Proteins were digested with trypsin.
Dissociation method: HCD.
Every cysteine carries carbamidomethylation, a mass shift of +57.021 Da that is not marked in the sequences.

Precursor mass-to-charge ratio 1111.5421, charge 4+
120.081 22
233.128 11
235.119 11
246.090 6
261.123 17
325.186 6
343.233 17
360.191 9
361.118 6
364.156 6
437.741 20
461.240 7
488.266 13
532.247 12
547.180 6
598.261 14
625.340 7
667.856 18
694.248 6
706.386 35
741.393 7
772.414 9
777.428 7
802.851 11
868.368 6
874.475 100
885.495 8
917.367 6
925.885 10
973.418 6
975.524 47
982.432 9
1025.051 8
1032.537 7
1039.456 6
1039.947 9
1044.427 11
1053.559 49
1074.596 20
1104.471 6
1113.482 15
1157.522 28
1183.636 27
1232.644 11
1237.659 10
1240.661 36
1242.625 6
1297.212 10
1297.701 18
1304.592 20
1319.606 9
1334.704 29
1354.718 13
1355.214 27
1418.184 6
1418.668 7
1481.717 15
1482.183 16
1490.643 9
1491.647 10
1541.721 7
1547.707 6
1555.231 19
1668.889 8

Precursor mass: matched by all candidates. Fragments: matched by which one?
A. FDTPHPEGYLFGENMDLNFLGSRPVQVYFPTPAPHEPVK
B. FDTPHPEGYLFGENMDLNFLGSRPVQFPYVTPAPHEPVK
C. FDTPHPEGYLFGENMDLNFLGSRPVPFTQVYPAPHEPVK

Option B. Matches (b and y ions) = 27 for A, 32 for B and 23 for C.

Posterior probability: 0.99
Explained peaks:
Imm-F	120.08
internal PY-CO	233.13
internal PH	235.12
internal NM	246.09
internal PY	261.12
internal PVQ	325.19
y3	343.23
internal PYV	360.19
internal NMD	361.12
b3	364.16
y8^2	437.74
internal PYVT	461.24
y9^2	488.27
internal PAPHE	532.25
b5	598.26
y12^2	667.86
y6	706.39
y13^2	741.39
y7	777.43
b14^2	802.85
b15^2	868.37
y8	874.48
b16-NH3^2	917.37
b16^2	925.89
b17-H2O^2	973.42
y9	975.52
b17^2	982.43
y18^2	1025.05
b18^2	1039.46
b9	1044.43
y19^2	1053.56
y10	1074.60
b19-NH3^2	1104.47
b10	1157.52
y21^2	1183.64
y11	1237.66
y22^2	1240.66
y23^2	1297.21
b11	1304.59
b23^2	1319.61
y12	1334.70
y24^2	1354.72
y24^2+i	1355.21
b26^2	1481.72
b13	1490.64
b13+i	1491.65
b27^2	1555.23